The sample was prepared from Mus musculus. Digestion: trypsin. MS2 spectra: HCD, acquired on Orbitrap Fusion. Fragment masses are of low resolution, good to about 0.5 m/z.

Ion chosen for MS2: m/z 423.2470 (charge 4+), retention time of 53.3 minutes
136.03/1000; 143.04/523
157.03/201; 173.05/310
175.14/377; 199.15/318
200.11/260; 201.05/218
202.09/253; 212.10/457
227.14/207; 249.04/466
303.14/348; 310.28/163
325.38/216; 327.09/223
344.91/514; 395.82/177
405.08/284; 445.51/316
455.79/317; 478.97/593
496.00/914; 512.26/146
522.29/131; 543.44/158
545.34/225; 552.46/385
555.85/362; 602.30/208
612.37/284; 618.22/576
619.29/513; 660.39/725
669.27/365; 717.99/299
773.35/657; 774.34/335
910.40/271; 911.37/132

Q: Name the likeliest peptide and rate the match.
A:
1) AALPNLSLHLDLEKR (0.99)

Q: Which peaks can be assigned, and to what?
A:
143.04,b2
157.03,y1-18
175.14,y1
303.14,y2
325.38,b7-18^2
455.79,y7^2
478.97,y12^3
512.26,y8^2
545.34,y4
555.85,y9^2
612.37,y10^2
660.39,y5
669.27,y11^2
717.99,y12^2
773.35,y6
774.34,y6+i
910.40,y7
911.37,y7+i

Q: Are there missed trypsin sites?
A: 1; cleavage was missed after K14.